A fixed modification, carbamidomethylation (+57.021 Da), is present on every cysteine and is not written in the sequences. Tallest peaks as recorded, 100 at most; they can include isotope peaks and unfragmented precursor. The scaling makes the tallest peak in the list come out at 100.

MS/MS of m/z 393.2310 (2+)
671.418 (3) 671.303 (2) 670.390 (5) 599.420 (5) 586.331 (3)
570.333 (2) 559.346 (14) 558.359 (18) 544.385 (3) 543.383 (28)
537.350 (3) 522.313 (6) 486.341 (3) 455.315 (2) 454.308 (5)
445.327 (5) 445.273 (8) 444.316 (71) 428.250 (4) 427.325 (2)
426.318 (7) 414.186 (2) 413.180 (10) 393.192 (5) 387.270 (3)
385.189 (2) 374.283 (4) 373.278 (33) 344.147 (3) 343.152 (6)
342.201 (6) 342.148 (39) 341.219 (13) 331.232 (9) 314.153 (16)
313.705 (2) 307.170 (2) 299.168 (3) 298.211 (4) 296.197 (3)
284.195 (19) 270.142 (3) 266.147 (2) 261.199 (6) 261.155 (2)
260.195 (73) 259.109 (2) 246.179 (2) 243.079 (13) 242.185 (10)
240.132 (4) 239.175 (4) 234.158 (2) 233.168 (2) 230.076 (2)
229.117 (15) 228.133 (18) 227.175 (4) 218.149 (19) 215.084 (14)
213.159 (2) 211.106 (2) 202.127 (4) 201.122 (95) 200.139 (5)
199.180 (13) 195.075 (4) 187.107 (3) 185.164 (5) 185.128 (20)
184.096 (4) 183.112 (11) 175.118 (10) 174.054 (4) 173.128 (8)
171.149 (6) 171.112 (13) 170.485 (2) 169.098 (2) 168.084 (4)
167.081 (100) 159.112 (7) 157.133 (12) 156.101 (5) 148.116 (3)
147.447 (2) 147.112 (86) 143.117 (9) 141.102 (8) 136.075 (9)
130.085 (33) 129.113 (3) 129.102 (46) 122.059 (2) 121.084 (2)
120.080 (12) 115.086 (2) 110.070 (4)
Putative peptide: (pyro)-QVMALLK
Confidence in the match: 95%
PTMs: cyclisation to pyroglutamate on the N-terminus
Calculated monoisotopic mass: 784.4517 Da
Bonds covered: 5 of 6
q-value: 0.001
Protein: Epsin-3 (EPN3, Q9H201)
Taxon: Homo sapiens
Observed mass: 784.447 Da
Annotated peaks:
129.102  y1-H2O
130.085  y1-NH3
147.112  y1
148.116  y1 isotope
183.112  a2
211.106  b2
242.185  y2-H2O
260.195  y2
261.199  y2 isotope
298.211  int(ALL)
314.153  a3
342.148  b3
343.152  b3 isotope
373.278  y3
374.283  y3 isotope
385.189  a4
413.180  b4
414.186  b4 isotope
444.316  y4

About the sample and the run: Sample: Homo sapiens. The sample: strain: A549; material: cell lysate immunoprecipitate; genotype: FGFR3 overexpression; extract: anti-FLAG immunoprecipitation. Proteins were cut into peptides with trypsin. Spectra were recorded on Orbitrap Exploris 480 using HCD fragmentation.